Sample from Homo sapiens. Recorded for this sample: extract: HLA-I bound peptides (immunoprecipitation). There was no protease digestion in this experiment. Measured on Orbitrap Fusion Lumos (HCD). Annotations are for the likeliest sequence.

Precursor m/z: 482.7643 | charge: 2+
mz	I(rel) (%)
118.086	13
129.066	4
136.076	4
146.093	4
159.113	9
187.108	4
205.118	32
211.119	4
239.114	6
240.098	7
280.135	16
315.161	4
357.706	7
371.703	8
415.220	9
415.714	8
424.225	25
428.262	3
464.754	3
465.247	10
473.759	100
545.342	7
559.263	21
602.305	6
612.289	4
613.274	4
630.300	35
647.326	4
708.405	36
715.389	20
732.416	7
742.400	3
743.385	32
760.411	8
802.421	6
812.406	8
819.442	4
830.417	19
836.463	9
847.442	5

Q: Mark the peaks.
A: 118.09 = y1, 136.08 = immonium Y, 187.11 = y2-18, 205.12 = y2, 239.11 = b2-18, 240.10 = b2-17, 280.14 = b4-17^2, 315.16 = b5-18^2, 371.70 = b6-18^2, 415.22 = b7-18^2, 415.71 = b7-17^2, 424.23 = b7^2, 428.26 = internal-RALS, 473.76 = parent-18^2, 545.34 = y5, 559.26 = b4-17, 630.30 = b5-17, 647.33 = b5, 708.41 = y6, 732.42 = a6, 742.40 = b6-18, 743.39 = b6-17, 760.41 = b6, 819.44 = y7-17, 830.42 = b7-17, 836.46 = y7, 847.44 = b7

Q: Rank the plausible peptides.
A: {"QQYRALSV": "99%"}

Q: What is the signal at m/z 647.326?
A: The identity of the m/z 647.326 peak is b5: the first 5 residues (QQYRA), charge 1+.

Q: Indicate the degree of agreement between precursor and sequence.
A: Theory gives m/z 482.7642; the error is then +0.3 ppm.